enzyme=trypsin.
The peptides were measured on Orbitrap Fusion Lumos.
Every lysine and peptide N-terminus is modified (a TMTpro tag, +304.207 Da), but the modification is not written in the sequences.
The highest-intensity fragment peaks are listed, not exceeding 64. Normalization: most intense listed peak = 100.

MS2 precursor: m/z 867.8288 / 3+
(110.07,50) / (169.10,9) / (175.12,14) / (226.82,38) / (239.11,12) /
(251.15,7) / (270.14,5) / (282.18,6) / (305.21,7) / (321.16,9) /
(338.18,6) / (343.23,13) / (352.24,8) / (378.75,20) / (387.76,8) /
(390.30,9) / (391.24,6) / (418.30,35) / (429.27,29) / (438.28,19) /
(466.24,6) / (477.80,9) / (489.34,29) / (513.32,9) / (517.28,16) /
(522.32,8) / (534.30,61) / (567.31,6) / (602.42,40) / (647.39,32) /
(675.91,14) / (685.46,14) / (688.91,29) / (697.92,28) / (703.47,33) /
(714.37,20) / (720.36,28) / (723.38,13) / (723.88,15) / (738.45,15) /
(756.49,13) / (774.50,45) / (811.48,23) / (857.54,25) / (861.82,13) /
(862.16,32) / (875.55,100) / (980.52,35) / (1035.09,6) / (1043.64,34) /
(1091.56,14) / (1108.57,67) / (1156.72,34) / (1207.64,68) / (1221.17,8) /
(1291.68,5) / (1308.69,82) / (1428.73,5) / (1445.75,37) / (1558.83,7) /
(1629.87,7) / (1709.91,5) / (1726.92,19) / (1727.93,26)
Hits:
1. IALTATPALHTVQIFGEPVYR [high]
Share of listed intensity explained: 86%
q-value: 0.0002
Precursor neutral mass: 2600.465 Da
Stretches of unproven order: I14-F15, G16-E17, P18-V19
Fragment annotation:
y1	175.12
y2	338.18
y4	534.30
y6	720.36
y8	980.52
y9	1108.57
y10	1207.64
y11	1308.69
y12	1445.75
y12++	723.38
y13	1558.83
y14	1629.87
y15	1726.92
b1	418.30
b2	489.34
b3	602.42
b4	703.47
b5	774.50
b6	875.55
b8	1043.64
b9	1156.72
b10++	647.39
b11++	697.92
b13++	811.48
y2-NH3	321.16
y4-NH3	517.28
y9-NH3	1091.56
y12-NH3	1428.73
y12-H2O++	714.37
y15-NH3	1709.91
b4-H2O	685.46
b5-H2O	756.49
b6-H2O	857.54
b11-H2O++	688.91
b12-H2O++	738.45
a1	390.30
parent-H2O+++	861.82
parent-NH3+++	862.16
internal PA	169.10
internal HT	239.11
internal LH	251.15
internal ATP	270.14
internal PAL	282.18
internal HTVQ	466.24
imm(H)	110.07
whole tag	305.21
y12++ 13C	723.88
y15 13C	1727.93